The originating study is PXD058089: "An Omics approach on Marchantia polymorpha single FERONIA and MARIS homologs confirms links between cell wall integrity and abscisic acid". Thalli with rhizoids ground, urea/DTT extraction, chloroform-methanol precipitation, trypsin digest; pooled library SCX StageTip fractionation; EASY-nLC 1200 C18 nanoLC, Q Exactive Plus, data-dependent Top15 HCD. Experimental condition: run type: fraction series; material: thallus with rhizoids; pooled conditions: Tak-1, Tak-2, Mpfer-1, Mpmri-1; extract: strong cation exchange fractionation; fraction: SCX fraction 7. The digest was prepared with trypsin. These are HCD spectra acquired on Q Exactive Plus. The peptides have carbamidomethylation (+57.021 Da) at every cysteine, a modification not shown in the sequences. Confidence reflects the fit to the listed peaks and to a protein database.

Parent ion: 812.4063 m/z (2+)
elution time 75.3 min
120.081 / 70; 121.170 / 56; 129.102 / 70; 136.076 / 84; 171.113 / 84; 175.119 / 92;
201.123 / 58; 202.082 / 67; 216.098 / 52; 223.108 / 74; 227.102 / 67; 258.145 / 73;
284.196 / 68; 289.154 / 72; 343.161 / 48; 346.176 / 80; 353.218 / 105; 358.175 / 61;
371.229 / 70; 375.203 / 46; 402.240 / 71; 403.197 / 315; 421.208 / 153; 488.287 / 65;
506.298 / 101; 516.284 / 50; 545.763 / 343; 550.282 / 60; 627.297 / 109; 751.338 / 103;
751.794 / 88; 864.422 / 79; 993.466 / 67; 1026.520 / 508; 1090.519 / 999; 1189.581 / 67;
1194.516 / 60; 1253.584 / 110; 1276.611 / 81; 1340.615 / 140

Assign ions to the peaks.
m/z 1090.519: y9
m/z 1026.520: y9-64
m/z 545.763: y9^2
m/z 421.208: int(GISY)
m/z 1340.615: y11
m/z 1253.584: y10
m/z 627.297: y10^2
m/z 353.218: b4-18
m/z 751.338: y6
m/z 175.119: y1
m/z 171.113: b2
m/z 136.076: immonium Y
m/z 1276.611: y11-64
m/z 864.422: y7
m/z 258.145: int(GIS)
m/z 371.229: b4
m/z 284.196: b3
m/z 227.102: int(PE)
m/z 993.466: y8
m/z 1189.581: y10-64
m/z 201.123: int(IS)
m/z 516.284: b5-18

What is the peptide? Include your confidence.
LGISYPELTEM(ox)QAR
ID confidence: confident

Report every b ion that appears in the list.
b2, b3 and b4.

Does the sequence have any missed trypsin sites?
Missed cleavages: none.